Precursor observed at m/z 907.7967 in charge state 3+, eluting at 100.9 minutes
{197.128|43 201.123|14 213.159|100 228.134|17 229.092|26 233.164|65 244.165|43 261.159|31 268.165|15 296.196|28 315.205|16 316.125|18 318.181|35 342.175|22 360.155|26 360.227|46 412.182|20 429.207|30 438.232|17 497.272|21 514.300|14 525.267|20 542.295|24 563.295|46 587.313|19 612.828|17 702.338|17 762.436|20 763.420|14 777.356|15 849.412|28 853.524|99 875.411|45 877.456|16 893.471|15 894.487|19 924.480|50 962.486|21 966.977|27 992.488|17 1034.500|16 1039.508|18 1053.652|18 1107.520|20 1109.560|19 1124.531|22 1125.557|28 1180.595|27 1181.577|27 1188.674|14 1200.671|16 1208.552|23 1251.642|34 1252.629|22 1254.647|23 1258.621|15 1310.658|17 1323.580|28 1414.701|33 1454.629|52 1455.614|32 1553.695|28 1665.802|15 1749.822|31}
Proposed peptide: LSNNLIFGLPVVMDTDDDSIKEGTK
Posterior probability: 0.99
Close rivals: none close
Formula: C118H193N29O42S
Theoretical neutral mass: 2720.3579 Da
Intensity explained: 32%
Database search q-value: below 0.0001
Identified fragments: 762.436: y7, 877.456: y8, 992.488: y9, 1107.520: y10, 1208.552: y11, 1323.580: y12, 1454.629: y13, 1553.695: y14, 777.356: y14++, 1749.822: y16, 875.411: y16++, 201.123: b2, 429.207: b4, 542.295: b5, 1252.629: y23-NH3++, 412.182: b4-NH3, 525.267: b5-NH3, 514.300: a5, 268.165: internal-GLP, 296.196: internal-PVV, 316.125: internal-SNN, 318.181: internal-IFG, 342.175: internal-NNL

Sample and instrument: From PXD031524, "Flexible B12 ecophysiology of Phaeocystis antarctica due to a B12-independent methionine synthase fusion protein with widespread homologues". Material from Phaeocystis antarctica was analysed. Enzyme used for proteolysis: trypsin. The mass spectrometer was Q Exactive.